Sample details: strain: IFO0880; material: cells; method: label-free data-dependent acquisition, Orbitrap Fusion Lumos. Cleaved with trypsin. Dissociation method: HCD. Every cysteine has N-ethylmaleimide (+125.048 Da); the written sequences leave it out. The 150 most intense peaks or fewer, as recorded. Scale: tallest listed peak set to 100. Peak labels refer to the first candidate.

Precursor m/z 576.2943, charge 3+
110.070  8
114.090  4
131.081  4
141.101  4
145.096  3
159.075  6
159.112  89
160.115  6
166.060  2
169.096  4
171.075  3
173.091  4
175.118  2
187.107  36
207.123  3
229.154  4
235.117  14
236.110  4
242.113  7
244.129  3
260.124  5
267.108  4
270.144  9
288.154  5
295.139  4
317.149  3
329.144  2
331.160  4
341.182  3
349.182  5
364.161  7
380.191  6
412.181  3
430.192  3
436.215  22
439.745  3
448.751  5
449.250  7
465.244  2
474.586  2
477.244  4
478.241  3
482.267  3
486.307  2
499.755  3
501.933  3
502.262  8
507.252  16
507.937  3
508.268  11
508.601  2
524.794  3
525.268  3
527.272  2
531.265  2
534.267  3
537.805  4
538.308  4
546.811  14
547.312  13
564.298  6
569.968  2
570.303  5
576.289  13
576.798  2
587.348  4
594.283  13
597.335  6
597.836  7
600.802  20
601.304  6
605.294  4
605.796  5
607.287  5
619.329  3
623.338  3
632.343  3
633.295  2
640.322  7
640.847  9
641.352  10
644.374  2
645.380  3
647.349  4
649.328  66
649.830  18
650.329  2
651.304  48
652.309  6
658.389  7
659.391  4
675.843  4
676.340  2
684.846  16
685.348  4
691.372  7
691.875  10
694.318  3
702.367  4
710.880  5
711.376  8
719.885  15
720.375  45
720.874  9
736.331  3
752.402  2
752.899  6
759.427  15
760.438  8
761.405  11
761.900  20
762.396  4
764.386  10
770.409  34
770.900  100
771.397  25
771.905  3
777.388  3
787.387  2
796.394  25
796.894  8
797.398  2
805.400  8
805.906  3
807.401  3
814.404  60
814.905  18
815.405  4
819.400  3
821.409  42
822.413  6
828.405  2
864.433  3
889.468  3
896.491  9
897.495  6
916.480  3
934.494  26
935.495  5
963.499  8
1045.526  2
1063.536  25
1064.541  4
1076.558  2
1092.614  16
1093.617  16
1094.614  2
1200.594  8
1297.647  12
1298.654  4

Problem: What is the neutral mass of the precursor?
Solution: A neutral mass of 1725.861 Da follows from (m/z − 1.00728) × 3.

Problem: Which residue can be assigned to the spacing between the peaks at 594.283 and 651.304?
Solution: Difference 57.021, in line with glycine (G) (residue mass 57.021).

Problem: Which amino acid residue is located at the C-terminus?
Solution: R = arginine.

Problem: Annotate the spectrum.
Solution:
y(1)	175.118
y(3)	349.182
y(4)	436.215
y(5)	507.252
y(6)	594.283
y(7)	651.304
y(8)	764.386
y(9)	821.409
y(10)	934.494
y(11)	1063.536
y(12)	1200.594
y(12) 2+	600.802
y(13)	1297.647
y(13) 2+	649.328
y(14) 2+	684.846
y(17) 2+	814.404
b(2)	187.107
b(3)	288.154
y(7)-H2O	633.295
y(7)-H2O 2+	317.149
y(10)-H2O	916.480
y(11)-H2O	1045.526
y(13)-H2O 2+	640.322
y(14)-H2O 2+	675.843
y(17)-H2O 2+	805.400
b(2)-H2O	169.096
b(3)-H2O	270.144
b(4)-H2O	341.182
a(2)	159.112
internal SA-CO	131.081
internal TA-CO	145.096
internal SA	159.075
internal TA	173.091
internal PH-CO	207.123
internal PH	235.117
internal STA-H2O	242.113
internal TAA	244.129
internal STA	260.124
internal HE	267.108
internal STAA	331.160
internal PHE	364.161
internal HEI	380.191
internal PHEI	477.244
internal PHEIG	534.267
internal PHEIGL	647.349
immonium H	110.070
a(2) isotope	160.115
y(12) 2+ isotope	601.304
y(13) 2+ isotope	649.830
y(13) 2+ 2nd isotope	650.329
y(7) isotope	652.309
y(14)-H2O 2+ isotope	676.340
y(14) 2+ isotope	685.348
y(17)-H2O 2+ isotope	805.906
y(17) 2+ isotope	814.905
y(17) 2+ 2nd isotope	815.405
y(9) isotope	822.413
y(10) isotope	935.495
y(11) isotope	1064.541
y(13) isotope	1298.654

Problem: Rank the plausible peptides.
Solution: VSTAAPHEIGLGSASSSR
How sure: 99%

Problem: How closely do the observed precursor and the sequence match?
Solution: The calculated m/z comes out at 576.2955, for an error of -2.0 ppm.

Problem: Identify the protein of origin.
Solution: BY PROTMAP: gi|647403442|emb|CDR49556.1| RHTO0S28e00342g1_1 [Rhodosporidium toruloides] (FGENESH: predicted gene_5.247, A0A0K3CI09, Rhodotorula toruloides), residues 1103 to 1120 (shared; other genes: 2).

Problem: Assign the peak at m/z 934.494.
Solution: The ion y(10) accounts for m/z 934.494: the last 10 residues (IGLGSASSSR), charge 1+.

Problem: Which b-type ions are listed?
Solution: b2 and b3.